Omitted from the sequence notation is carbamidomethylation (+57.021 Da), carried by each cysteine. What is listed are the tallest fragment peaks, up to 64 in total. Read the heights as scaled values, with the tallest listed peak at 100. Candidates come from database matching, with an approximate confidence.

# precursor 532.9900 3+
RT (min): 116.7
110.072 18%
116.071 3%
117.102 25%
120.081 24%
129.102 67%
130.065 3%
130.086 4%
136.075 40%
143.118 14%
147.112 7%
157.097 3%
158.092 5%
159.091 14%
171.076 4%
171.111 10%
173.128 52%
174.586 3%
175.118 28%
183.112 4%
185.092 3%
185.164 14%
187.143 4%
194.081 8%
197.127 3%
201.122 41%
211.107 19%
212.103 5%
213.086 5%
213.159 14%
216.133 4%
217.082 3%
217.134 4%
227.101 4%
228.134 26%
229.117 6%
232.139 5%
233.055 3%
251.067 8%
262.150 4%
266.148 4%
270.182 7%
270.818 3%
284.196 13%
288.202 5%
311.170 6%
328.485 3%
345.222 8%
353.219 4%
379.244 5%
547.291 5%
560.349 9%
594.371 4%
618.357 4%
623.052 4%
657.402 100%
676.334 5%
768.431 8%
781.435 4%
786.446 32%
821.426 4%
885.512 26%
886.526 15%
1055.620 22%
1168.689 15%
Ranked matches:
  VQTVLGLVEPSKLGR as its M+1 isotope - high
Chemical formula: C71H126N20O21; Theoretical neutral mass: 1594.9406 Da; Bond coverage: 10 of 14; From protein: N-acetyltaurine hydrolase (PTER, Q96BW5); Residues: 8-22; Protein's organism: Homo sapiens; Measured neutral mass: 1595.948 Da (M+1 peak); Residues the ladder does not order: V1-Q2, T3-V4, G6-L7, S11-K12
Explained peaks:
110.072 18% "n/a"
116.071 3% "n/a"
117.102 25% "n/a"
120.081 24% "n/a"
129.102 67% "n/a"
130.065 3% "n/a"
130.086 4% "n/a"
136.075 40% "n/a"
143.118 14% "n/a"
147.112 7% "n/a"
157.097 3% "n/a"
158.092 5% "y1-NH3+"
159.091 14% "n/a"
171.076 4% "n/a"
171.111 10% "n/a"
173.128 52% "n/a"
174.586 3% "n/a"
175.118 28% "y1+"
183.112 4% "n/a"
185.092 3% "n/a"
185.164 14% "n/a"
187.143 4% "n/a"
194.081 8% "n/a"
197.127 3% "n/a"
201.122 41% "n/a"
211.107 19% "b2-NH3+"
212.103 5% "n/a"
213.086 5% "n/a"
213.159 14% "n/a"
216.133 4% "n/a"
217.082 3% "n/a"
217.134 4% "n/a"
227.101 4% "n/a"
228.134 26% "b2+"
229.117 6% "n/a"
232.139 5% "y2+"
233.055 3% "n/a"
251.067 8% "n/a"
262.150 4% "n/a"
266.148 4% "n/a"
270.182 7% "VLG internal"
270.818 3% "n/a"
284.196 13% "LGL internal"
288.202 5% "n/a"
311.170 6% "b3-H2O+"
328.485 3% "n/a"
345.222 8% "y3+"
353.219 4% "n/a"
379.244 5% "n/a"
547.291 5% "n/a"
560.349 9% "y5+"
594.371 4% "n/a"
618.357 4% "n/a"
623.052 4% "n/a"
657.402 100% "y6+"
676.334 5% "n/a"
768.431 8% "y7-H2O+"
781.435 4% "n/a"
786.446 32% "y7+"
821.426 4% "n/a"
885.512 26% "y8+"
886.526 15% "n/a"
1055.620 22% "y10+"
1168.689 15% "y11+"

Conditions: Taxon: Homo sapiens. Experimental condition: material: colon mucosa biopsy (sigmoid); clinical group: ulcerative colitis (non-inflamed tissue); method: nanoLC C18, Q Exactive Plus, positive DDA, label-free. Digestion enzyme: trypsin. Precursors were fragmented using HCD.